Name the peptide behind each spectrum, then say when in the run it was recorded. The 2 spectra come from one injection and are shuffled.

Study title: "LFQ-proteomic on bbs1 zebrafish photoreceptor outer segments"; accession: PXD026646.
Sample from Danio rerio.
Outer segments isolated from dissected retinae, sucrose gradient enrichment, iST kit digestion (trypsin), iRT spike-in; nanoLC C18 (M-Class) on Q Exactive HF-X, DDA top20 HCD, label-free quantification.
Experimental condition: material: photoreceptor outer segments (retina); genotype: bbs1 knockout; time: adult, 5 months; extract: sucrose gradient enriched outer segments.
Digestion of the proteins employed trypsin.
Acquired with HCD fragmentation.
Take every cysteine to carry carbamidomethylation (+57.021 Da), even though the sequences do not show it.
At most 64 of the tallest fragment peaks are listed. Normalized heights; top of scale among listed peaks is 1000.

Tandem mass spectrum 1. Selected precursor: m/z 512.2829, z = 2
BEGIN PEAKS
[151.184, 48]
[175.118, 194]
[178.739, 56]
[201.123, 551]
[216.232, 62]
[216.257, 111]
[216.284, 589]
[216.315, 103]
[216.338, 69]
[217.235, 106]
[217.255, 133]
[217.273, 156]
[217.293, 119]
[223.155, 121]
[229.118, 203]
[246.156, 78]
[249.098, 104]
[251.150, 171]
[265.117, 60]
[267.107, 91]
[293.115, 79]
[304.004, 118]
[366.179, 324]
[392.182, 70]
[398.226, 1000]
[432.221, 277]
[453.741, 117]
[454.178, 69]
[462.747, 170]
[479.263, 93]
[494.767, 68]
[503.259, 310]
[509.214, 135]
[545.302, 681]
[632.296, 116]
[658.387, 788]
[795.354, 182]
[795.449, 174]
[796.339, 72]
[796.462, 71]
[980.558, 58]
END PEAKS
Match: VEHLIQER (99%)
What each peak is: [(175.118, "y1"), (201.123, "a2"), (223.155, "HL-28 internal"), (229.118, "b2"), (249.098, "EH-18 internal"), (251.150, "HL internal"), (267.107, "EH internal"), (366.179, "b3"), (398.226, "y6^2"), (432.221, "y3"), (453.741, "y7-18^2"), (462.747, "y7^2"), (479.263, "b4"), (545.302, "y4"), (658.387, "y5"), (795.449, "y6")]
Eluted at 28.2 min

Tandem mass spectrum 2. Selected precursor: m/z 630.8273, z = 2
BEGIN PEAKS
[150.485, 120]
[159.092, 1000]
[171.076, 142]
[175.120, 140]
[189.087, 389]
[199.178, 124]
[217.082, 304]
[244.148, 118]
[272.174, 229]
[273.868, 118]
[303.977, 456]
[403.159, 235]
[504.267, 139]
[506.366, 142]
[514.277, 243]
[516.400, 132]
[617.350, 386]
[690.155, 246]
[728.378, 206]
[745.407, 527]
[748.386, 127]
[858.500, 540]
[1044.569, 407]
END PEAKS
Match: SEWLQLDLEK (99%)
What each peak is: [(159.092, "W immonium"), (189.087, "a2"), (217.082, "b2"), (403.159, "b3"), (504.267, "y4"), (514.277, "y8-17^2"), (617.350, "y5"), (728.378, "y6-17"), (745.407, "y6"), (858.500, "y7"), (1044.569, "y8")]
Eluted at 82.7 min